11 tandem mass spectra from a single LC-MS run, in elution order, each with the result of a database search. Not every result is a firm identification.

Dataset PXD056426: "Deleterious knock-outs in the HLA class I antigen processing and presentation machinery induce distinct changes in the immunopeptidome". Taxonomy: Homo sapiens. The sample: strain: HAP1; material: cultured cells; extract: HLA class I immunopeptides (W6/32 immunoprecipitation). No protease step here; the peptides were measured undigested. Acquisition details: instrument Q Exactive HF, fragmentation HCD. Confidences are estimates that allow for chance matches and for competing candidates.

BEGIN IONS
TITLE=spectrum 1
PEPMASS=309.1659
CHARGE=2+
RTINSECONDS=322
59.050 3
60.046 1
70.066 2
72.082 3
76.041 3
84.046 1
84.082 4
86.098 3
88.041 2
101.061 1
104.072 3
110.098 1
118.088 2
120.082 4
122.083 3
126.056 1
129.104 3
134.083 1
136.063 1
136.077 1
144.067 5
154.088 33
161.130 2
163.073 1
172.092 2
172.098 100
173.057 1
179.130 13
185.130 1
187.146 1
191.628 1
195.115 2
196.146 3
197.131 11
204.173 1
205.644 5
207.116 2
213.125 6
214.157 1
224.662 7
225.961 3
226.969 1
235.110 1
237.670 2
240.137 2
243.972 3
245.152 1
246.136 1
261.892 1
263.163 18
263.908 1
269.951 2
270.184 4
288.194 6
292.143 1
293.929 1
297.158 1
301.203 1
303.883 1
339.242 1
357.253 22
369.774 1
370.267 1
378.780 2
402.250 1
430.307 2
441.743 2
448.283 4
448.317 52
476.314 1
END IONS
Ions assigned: no assignments
Interpretation: unknown

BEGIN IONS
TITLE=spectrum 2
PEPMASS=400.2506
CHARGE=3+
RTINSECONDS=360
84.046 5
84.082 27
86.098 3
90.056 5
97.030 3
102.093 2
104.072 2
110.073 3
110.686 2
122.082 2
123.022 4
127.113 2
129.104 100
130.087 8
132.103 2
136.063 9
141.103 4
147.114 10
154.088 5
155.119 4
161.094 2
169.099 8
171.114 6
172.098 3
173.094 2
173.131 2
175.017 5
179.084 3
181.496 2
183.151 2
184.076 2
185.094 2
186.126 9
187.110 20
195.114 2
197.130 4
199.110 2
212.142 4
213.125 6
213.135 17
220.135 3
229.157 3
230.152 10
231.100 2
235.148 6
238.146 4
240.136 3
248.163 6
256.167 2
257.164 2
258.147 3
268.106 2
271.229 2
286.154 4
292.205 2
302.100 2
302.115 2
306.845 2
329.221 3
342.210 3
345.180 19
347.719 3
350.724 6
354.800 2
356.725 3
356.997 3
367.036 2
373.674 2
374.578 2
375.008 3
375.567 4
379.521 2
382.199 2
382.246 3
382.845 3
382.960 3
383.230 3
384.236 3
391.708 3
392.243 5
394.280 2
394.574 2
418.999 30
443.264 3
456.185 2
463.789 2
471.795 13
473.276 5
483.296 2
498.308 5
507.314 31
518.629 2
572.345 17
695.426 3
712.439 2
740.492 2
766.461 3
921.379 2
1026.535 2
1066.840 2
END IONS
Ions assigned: no assignments
Interpretation: unknown

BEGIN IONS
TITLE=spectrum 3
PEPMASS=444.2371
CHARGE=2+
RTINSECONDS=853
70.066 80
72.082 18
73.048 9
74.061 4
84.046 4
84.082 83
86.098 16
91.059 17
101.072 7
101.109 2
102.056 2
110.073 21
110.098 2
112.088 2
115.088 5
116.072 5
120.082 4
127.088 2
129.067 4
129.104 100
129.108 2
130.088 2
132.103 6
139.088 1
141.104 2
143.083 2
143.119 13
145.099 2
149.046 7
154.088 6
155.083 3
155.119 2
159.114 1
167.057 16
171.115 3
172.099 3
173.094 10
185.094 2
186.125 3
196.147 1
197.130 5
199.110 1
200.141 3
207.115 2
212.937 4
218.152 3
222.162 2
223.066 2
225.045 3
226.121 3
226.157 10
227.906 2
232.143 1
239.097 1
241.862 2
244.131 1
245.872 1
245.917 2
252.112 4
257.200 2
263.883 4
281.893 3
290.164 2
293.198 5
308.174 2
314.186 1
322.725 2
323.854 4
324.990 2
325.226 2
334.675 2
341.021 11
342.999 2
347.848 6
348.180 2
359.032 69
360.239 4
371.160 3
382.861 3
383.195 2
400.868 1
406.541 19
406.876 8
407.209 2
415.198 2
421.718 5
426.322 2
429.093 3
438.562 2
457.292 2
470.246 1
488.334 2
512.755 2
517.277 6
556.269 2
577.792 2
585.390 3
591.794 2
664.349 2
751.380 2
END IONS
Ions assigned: no assignments
Interpretation: not identified

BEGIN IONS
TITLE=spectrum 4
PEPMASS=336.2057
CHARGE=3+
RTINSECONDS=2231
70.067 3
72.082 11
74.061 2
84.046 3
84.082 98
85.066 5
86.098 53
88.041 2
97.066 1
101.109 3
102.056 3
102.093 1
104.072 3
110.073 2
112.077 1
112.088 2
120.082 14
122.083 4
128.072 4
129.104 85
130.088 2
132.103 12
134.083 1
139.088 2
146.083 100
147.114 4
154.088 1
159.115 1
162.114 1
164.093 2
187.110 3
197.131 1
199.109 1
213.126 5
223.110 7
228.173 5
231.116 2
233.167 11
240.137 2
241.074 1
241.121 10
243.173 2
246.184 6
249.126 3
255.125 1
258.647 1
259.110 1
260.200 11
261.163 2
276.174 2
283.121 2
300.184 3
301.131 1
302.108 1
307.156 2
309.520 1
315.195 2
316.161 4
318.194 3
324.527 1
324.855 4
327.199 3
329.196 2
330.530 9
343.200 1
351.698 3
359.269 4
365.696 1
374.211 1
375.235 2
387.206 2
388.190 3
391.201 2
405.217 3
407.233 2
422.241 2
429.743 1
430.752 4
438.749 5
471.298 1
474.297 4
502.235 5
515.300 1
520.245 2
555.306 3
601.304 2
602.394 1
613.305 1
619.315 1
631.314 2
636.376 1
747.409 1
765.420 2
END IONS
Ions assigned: [(132.103, "y1 +L"), (260.200, "y2 +K"), (359.269, "y3 +V"), (474.297, "y4 +D"), (602.394, "y5 +K"), (375.235, "y6^2 +F"), (405.217, "b3 +KEF"), (747.409, "b6 +KDV"), (374.211, "b6^2"), (243.173, "y2-NH3"), (430.752, "y7-H2O^2"), (240.137, "b2-H2O"), (241.121, "b2-NH3"), (387.206, "b3-H2O"), (388.190, "b3-NH3"), (515.300, "b4-H2O"), (258.647, "b4-NH3^2"), (631.314, "b5-NH3"), (316.161, "b5-NH3^2"), (365.696, "b6-NH3^2"), (429.743, "b7-NH3^2"), (101.109, "a1"), (330.530, "precursor-NH3^3"), (343.200, "KDV internal"), (391.201, "FKD internal"), (471.298, "KDVK internal"), (520.245, "EFKD internal"), (72.082, "Imm-V"), (84.046, "Imm-E-H2O"), (84.082, "Imm-K-NH3"), (86.098, "Imm-L/I"), (88.041, "Imm-D"), (102.056, "Imm-E"), (120.082, "Imm-F")]
Interpretation: KEFKDVKL
Estimated confidence: 95%
Close rivals: none in contention
Cleavages seen: 6 of 7
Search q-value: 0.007
Taxon: Homo sapiens
Order not fixed by the main ion series: K1-E2

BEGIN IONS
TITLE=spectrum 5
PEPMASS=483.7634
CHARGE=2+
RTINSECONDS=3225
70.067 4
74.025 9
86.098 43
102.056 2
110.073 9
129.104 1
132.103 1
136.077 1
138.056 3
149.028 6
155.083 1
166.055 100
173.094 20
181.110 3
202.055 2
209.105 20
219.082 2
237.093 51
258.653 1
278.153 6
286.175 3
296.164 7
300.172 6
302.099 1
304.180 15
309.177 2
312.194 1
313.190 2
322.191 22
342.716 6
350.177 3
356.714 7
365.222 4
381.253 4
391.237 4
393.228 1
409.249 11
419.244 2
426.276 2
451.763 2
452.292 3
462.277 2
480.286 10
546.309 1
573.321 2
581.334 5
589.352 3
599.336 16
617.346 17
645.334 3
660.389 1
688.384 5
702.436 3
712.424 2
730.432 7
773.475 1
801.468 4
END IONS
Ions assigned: [(166.055, "y1 +M[Oxidation]"), (237.093, "y2 +A"), (350.177, "y3 +L"), (645.334, "y6 +PPT"), (209.105, "b2 +HA"), (322.191, "b3 +I"), (419.244, "b4 +P"), (258.653, "b5^2 +P"), (617.346, "b6 +T"), (309.177, "b6^2"), (730.432, "b7 +L"), (801.468, "b8 +A"), (102.056, "y1-CH4SO"), (173.094, "y2-CH4SO"), (219.082, "y2-H2O"), (286.175, "y3-CH4SO"), (581.334, "y6-CH4SO"), (304.180, "b3-H2O"), (599.336, "b6-H2O"), (300.172, "b6-H2O^2"), (712.424, "b7-H2O"), (356.714, "b7-H2O^2"), (181.110, "a2"), (589.352, "a6"), (702.436, "a7"), (773.475, "a8"), (451.763, "precursor-CH4SO^2"), (278.153, "PPT-H2O internal"), (296.164, "PPT internal"), (312.194, "PTL internal"), (409.249, "IPPT internal"), (480.286, "PPTLA internal"), (70.067, "Imm-P"), (86.098, "Imm-L/I"), (110.073, "Imm-H")]
Interpretation: HAIPPTLAM[Oxidation]
Estimated confidence: 98%
Close rivals: none in contention
Cleavages seen: 7 of 8
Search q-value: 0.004
Taxon: Homo sapiens
Order not fixed by the main ion series: H1-A2

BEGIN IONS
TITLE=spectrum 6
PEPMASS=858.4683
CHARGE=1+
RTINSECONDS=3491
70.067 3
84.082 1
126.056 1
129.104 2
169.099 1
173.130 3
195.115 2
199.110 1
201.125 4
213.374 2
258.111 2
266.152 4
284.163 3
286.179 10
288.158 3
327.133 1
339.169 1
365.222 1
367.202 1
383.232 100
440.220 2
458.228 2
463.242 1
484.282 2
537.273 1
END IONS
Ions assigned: [(286.179, "y3 +PAV"), (383.232, "y4 +P"), (484.282, "y5 +T"), (201.125, "b2 +SI"), (288.158, "b3 +S"), (365.222, "y4-H2O"), (458.228, "b5-H2O"), (173.130, "a2"), (169.099, "PA internal"), (195.115, "PP internal"), (199.110, "TP internal"), (266.152, "PPA internal"), (367.202, "TPPA internal"), (70.067, "Imm-P")]
Interpretation: SISSTPPAV
Estimated confidence: 75%
Close rivals: LSSSTPGLP (15%)
Another sequence also explains some of the peaks.

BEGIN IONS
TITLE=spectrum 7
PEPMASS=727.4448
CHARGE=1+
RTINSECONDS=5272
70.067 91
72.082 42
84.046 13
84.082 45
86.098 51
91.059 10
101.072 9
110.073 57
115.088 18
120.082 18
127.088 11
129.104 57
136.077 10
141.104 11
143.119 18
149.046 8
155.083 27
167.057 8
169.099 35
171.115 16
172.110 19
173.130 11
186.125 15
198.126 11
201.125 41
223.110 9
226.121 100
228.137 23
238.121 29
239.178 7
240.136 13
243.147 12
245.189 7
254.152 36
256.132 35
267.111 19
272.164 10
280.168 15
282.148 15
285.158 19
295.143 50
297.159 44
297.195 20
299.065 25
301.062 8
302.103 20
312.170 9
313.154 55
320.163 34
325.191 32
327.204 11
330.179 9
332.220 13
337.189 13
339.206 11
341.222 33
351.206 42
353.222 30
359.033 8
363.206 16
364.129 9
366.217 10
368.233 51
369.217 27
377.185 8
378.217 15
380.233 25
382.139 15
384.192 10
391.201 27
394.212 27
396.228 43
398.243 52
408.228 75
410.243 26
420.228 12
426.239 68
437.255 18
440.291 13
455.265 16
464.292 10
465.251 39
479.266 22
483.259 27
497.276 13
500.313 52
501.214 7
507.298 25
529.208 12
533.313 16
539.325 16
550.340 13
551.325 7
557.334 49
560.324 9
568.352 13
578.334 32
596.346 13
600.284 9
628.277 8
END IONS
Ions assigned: [(245.189, "y2 +IL"), (332.220, "y3 +S"), (500.313, "y5 +PA"), (557.334, "y6 +G"), (171.115, "b2 +AV"), (228.137, "b3 +G"), (325.191, "b4 +P"), (396.228, "b5 +A"), (483.259, "b6 +S"), (596.346, "b7 +I"), (539.325, "y6-H2O"), (378.217, "b5-H2O"), (465.251, "b6-H2O"), (578.334, "b7-H2O"), (143.119, "a2"), (297.195, "a4"), (368.233, "a5"), (455.265, "a6"), (568.352, "a7"), (226.121, "GPA internal"), (238.121, "PAS-H2O internal"), (254.152, "VGP internal"), (256.132, "PAS internal"), (272.164, "ASI internal"), (313.154, "GPAS internal"), (369.217, "PASI internal"), (70.067, "Imm-P"), (72.082, "Imm-V"), (86.098, "Imm-L/I")]
Interpretation: AVGPASIL
Estimated confidence: 95%
Close rivals: none in contention
Cleavages seen: 6 of 7
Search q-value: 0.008
Taxon: Homo sapiens
Order not fixed by the main ion series: A1-V2

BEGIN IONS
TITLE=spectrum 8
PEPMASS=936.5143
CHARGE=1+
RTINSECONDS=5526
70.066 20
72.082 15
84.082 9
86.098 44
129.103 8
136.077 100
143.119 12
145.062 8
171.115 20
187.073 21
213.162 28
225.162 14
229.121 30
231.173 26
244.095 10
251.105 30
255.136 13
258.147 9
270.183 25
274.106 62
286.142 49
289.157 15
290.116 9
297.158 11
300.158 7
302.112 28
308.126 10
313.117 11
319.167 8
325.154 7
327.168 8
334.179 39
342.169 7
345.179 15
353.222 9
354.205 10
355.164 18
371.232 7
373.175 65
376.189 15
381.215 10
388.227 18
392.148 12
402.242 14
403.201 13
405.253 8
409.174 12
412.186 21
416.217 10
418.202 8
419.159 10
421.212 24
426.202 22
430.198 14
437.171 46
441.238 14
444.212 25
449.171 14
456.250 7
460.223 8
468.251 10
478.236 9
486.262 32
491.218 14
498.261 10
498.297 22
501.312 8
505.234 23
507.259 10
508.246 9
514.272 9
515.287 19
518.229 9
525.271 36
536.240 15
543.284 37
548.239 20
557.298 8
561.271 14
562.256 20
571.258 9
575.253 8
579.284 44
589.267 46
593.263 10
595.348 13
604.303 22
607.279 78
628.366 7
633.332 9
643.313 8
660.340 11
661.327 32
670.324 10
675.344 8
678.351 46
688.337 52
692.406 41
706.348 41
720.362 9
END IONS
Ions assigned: [(231.173, "y2 +LV"), (171.115, "b2 +GL"), (334.179, "b3 +Y"), (421.212, "b4 +S"), (478.236, "b5 +G"), (607.279, "b6 +E"), (706.348, "b7 +V"), (213.162, "y2-H2O"), (498.297, "y5-H2O"), (403.201, "b4-H2O"), (460.223, "b5-H2O"), (589.267, "b6-H2O"), (688.337, "b7-H2O"), (143.119, "a2"), (579.284, "a6"), (678.351, "a7"), (274.106, "SGE internal"), (286.142, "GEV internal"), (290.116, "YSG-H2O internal"), (308.126, "YSG internal"), (373.175, "SGEV internal"), (437.171, "YSGE internal"), (72.082, "Imm-V"), (86.098, "Imm-L/I"), (136.077, "Imm-Y")]
Interpretation: GLYSGEVLV
Estimated confidence: 95%
Close rivals: none in contention
Cleavages seen: 6 of 8
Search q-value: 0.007
Taxon: Homo sapiens
Order not fixed by the main ion series: G1-L2, L8-V9

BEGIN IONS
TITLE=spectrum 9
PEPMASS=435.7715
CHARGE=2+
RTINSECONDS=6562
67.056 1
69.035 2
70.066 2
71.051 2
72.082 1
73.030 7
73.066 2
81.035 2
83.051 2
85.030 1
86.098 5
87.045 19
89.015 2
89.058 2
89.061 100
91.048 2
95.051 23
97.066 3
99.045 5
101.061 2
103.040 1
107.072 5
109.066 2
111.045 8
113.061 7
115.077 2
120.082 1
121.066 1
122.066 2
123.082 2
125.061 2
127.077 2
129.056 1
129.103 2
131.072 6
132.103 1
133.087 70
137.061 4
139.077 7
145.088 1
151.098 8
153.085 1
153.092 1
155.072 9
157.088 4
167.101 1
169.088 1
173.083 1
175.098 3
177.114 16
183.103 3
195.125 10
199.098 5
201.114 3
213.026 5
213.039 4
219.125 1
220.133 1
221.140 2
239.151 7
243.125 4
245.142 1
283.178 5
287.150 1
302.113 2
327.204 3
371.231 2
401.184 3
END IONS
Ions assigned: no assignments
Interpretation: unknown

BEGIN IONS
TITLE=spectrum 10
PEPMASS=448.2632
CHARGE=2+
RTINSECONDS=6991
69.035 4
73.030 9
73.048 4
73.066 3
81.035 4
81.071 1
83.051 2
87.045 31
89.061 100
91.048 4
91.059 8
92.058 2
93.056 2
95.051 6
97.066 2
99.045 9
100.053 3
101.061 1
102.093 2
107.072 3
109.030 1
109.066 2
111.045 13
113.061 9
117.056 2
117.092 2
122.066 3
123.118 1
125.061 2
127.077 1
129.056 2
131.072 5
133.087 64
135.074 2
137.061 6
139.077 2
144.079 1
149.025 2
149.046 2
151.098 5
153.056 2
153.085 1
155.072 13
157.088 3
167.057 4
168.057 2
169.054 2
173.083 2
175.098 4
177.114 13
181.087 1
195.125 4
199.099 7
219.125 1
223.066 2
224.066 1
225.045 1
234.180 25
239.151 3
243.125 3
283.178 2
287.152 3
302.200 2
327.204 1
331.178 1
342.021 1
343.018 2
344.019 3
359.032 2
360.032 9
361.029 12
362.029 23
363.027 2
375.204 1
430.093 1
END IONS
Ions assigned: no assignments
Interpretation: no confident match

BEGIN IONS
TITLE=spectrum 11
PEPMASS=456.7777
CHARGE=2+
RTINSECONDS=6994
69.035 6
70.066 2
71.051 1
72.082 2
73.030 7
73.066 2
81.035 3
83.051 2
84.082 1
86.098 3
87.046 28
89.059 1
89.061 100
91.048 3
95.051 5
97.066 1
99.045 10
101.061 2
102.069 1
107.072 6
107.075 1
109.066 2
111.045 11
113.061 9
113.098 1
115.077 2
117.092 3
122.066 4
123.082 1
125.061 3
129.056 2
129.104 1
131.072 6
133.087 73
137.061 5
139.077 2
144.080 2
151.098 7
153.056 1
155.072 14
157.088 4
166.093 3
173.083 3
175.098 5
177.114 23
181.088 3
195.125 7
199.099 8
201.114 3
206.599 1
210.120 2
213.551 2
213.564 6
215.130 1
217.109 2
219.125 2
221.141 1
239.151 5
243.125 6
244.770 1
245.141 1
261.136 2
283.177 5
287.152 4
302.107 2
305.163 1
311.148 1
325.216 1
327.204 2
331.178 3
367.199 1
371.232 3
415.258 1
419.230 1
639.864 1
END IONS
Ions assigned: no assignments
Interpretation: not identified